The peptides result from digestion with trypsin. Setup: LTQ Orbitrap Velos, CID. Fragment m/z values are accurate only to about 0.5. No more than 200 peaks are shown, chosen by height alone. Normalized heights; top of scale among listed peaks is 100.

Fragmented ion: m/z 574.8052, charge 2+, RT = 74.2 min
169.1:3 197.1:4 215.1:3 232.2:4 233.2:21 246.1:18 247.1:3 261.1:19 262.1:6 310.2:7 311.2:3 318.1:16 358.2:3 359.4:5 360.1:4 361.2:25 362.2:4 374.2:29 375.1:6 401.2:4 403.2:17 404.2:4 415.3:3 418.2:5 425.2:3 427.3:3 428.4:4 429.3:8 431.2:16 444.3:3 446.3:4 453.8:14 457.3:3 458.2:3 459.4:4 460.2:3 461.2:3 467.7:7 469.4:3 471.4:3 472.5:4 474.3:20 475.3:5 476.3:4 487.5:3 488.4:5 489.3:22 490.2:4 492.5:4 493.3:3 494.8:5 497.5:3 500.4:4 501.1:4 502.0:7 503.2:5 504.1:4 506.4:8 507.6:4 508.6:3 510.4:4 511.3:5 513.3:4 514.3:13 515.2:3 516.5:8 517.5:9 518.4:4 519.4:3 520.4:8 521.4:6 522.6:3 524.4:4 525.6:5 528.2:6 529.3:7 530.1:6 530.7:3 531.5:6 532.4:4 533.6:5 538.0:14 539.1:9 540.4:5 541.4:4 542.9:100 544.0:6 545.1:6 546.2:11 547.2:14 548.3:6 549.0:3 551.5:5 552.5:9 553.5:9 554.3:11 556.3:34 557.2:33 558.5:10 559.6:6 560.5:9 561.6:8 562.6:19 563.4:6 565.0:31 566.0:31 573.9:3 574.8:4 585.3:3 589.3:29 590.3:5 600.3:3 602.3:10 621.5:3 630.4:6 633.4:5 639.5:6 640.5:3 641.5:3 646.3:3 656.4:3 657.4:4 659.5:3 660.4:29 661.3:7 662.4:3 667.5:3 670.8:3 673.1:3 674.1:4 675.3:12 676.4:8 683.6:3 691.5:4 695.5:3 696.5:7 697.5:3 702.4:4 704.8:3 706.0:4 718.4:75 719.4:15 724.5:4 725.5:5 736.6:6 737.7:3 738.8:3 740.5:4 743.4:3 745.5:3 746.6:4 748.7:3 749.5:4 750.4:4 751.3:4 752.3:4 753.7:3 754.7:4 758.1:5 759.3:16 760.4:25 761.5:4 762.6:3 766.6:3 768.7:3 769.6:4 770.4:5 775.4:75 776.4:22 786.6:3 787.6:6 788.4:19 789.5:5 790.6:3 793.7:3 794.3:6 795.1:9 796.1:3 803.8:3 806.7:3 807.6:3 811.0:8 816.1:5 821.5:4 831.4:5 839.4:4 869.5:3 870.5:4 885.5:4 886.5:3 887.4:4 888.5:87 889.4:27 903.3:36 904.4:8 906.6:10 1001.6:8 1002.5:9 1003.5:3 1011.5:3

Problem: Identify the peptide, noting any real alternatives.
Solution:
1) M(ox)LLDWIDVK, confident

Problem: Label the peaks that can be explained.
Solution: 233.2 -> a2 | 246.1 -> y2 | 261.1 -> b2 | 361.2 -> y3 | 362.2 -> y3 isotope | 374.2 -> b3 | 375.1 -> b3 isotope | 474.3 -> y4 | 475.3 -> y4 isotope | 489.3 -> b4 | 490.2 -> b4 isotope | 660.4 -> y5 | 661.3 -> y5 isotope | 675.3 -> b5 | 760.4 -> a6 | 775.4 -> y6 | 776.4 -> y6 isotope | 788.4 -> b6 | 789.5 -> b6 isotope | 888.5 -> y7 | 889.4 -> y7 isotope | 903.3 -> b7 | 904.4 -> b7 isotope | 1001.6 -> y8 | 1002.5 -> b8 | 1003.5 -> b8 isotope